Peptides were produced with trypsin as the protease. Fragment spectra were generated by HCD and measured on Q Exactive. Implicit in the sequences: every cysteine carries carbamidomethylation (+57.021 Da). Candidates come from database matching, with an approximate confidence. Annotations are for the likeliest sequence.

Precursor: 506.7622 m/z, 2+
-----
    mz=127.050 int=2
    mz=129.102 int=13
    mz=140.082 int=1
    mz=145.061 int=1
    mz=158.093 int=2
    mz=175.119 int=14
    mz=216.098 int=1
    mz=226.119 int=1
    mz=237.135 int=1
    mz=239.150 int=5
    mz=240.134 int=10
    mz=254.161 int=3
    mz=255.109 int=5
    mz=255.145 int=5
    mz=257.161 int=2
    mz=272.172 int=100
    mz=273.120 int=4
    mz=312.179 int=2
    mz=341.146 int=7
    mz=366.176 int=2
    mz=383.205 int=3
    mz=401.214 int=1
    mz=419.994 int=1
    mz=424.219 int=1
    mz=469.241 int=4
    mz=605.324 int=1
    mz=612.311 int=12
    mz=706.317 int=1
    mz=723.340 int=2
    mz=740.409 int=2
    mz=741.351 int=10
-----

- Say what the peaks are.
  272.17: y2, 175.12: y1, 612.31: y5, 741.35: b7, 341.15: int. PQD, 255.15: y2-NH3, 255.11: b3-H2O, 469.24: y8-H2O 2+, 273.12: b3, 383.21: b4-H2O, 254.16: y2-H2O, 257.16: int. QK, 740.41: y6, 723.34: b7-H2O, 158.09: y1-NH3, 127.05: b2-H2O, 226.12: int. PQ, 145.06: b2, 216.10: int. SQ, 401.21: b4

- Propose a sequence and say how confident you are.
  GSQKPQDPR
Match probability: 99%

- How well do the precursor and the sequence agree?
  The mass error is +0.1 ppm, as the calculated m/z is 506.7622.

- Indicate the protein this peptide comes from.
  E3 ubiquitin-protein ligase RNF5 (RNF5, Q99942), residues 83 to 91.